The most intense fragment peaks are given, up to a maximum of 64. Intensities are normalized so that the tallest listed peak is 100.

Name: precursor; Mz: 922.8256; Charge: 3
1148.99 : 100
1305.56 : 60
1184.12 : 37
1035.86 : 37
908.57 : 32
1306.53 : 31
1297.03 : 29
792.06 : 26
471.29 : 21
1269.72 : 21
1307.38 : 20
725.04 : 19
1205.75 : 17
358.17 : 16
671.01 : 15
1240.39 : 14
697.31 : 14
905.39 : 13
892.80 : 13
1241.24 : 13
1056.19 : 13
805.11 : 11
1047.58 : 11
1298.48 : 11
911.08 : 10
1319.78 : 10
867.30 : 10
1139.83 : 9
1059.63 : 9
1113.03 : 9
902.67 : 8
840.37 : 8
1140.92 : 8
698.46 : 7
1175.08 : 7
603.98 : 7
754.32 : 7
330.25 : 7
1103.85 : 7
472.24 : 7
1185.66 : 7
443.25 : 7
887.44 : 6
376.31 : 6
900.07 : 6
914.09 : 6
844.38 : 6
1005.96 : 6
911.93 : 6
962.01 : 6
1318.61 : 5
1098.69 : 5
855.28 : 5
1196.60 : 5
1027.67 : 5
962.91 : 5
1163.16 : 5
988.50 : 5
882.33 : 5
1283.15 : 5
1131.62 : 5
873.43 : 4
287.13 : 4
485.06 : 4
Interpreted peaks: y8 (844.38), y10 (1059.63), y12 (1318.61), y16++ (900.07), y19++ (1035.86), y21++ (1148.99), b1 (287.13), b2 (358.17), b3 (471.29), b5 (697.31), b6 (754.32), b7 (867.30), b11 (1319.78), b12++ (725.04), b13++ (805.11), b15++ (905.39), b16++ (962.01), b18++ (1056.19), b19++ (1113.03), b23++ (1297.03), a2 (330.25), a3 (443.25), b22++ or y23++ (1240.39), b5 13C (698.46)
Rank 1: (+229.16)-GALPEGITSELEC(+57.02)VTNSTLAAIIR, carrying a sodium ion in place of a proton (+21.982 Da) at an undetermined site
ID confidence: high, 90%
Other contenders: none close
Protein's organism: Homo sapiens

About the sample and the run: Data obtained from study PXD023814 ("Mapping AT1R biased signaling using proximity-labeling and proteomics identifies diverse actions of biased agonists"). The sample was taken from Homo sapiens. The protein sample was treated with trypsin for digestion. Note that fragmentation was by CID. Expect fragment mass errors of up to 0.5 m/z.